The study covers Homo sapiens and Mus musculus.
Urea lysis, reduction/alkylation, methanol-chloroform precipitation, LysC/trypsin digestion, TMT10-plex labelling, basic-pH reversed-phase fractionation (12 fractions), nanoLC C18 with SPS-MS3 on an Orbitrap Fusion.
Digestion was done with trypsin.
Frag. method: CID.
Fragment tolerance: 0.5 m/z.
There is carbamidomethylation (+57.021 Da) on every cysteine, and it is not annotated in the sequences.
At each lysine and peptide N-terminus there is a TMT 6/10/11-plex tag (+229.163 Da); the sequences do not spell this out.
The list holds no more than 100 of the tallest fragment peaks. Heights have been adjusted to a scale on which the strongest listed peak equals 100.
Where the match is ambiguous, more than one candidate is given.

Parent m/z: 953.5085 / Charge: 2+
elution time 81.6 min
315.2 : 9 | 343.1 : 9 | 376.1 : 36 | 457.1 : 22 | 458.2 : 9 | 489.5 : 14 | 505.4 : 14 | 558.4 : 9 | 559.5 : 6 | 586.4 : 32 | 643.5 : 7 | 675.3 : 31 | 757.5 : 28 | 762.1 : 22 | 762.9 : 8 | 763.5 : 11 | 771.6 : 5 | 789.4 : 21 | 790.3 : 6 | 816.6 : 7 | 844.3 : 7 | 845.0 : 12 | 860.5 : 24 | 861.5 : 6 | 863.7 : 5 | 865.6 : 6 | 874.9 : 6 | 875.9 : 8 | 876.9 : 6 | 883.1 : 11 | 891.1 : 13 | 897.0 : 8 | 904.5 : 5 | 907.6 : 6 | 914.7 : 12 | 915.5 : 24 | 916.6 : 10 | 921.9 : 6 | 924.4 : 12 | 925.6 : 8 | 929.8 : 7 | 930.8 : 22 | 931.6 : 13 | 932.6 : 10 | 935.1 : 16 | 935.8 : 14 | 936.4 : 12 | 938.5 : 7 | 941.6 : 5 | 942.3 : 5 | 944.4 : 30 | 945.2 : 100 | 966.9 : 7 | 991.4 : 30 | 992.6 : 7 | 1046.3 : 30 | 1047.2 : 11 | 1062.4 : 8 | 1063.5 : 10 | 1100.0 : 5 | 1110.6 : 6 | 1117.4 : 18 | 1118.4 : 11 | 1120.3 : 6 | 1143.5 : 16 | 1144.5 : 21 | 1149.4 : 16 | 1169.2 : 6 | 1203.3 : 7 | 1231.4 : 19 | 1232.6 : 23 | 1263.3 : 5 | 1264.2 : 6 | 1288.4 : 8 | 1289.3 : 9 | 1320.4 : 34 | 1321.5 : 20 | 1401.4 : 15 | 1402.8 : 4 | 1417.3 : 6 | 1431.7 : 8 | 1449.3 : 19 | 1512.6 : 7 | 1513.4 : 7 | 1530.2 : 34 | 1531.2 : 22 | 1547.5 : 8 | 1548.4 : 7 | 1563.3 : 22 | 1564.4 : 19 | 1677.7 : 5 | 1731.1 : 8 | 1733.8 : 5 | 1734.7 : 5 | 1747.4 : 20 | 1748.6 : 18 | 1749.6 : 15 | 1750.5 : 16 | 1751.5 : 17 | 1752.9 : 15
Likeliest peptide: LNEGNSAMANGIEK
Match probability: 99%
PTMs: only the fixed ones | Theoretical neutral mass: 1905.0032 Da | Share of listed intensity explained: 47% | Taxon: Mus musculus | Precursor neutral mass: 1905.002 Da | Stretches of unproven order: none
Matched peaks:
  945.2 parent-NH3 2+
  376.1 y1
  1320.4 y11
  586.4 b3
  675.3 y4
  944.4 parent-H2O 2+
  991.4 y7
  1046.3 b8
  915.5 b7
  860.5 y6
  457.1 b2
  789.4 y5
  1321.5 y11 isotope
  1231.4 b10
  1117.4 b9
  1149.4 y9
  1401.4 b12
  505.4 y2
  1118.4 b9 isotope
  1047.2 b8 isotope
  916.6 b7 isotope
  458.2 b2 isotope
  558.4 a3
  343.1 b1
  315.2 a1
  1431.7 y12-H2O
  1288.4 b11
  1062.4 y8
  1512.6 b13-H2O
  643.5 b4
  1513.4 b13-H2O isotope
  992.6 y7 isotope
  844.3 b6
  861.5 y6 isotope
  790.3 y5 isotope